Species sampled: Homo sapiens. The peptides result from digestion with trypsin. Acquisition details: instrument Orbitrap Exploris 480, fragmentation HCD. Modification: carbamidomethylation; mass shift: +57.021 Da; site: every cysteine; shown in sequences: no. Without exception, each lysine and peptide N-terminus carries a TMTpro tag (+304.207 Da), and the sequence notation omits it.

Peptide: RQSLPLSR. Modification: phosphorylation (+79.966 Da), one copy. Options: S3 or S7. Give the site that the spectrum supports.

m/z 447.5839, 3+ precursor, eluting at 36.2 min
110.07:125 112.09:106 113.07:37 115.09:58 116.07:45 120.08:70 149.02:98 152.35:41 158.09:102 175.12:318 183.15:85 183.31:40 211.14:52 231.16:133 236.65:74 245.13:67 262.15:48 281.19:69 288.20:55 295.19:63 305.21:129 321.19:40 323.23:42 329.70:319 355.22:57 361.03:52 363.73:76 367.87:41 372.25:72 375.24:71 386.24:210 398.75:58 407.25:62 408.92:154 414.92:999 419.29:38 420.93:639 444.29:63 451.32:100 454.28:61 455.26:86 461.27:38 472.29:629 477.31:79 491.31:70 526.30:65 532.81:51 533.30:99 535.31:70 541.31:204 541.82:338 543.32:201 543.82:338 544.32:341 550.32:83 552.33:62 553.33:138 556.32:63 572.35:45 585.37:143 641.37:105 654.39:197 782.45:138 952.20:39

The modification is assigned to S3: RQS(ph)LPLSR. The observation of y4^2 at 236.65, y4 at 472.29 and y5 at 585.37 is consistent with S3 and inconsistent with S7.

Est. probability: 99%
Fragment assignments: 112.09 (R-NH3 immonium) | 158.09 (y1-NH3) | 175.12 (y1) | 183.15 (internal LP-CO) | 211.14 (internal LP) | 231.16 (b1^2) | 236.65 (y4^2) | 245.13 (y2-NH3) | 262.15 (y2) | 295.19 (b2^2) | 305.21 (cleaved tag) | 329.70 (b3-H3PO4^2) | 375.24 (y3) | 386.24 (b4-H3PO4^2) | 414.92 (p-H3PO4^3) | 454.28 (y4-H2O) | 455.26 (y4-NH3) | 472.29 (y4) | 491.31 (b6-H3PO4^2) | 572.35 (b2-NH3) | 585.37 (y5) | 654.39 (y6-H3PO4) | 782.45 (y7-H3PO4)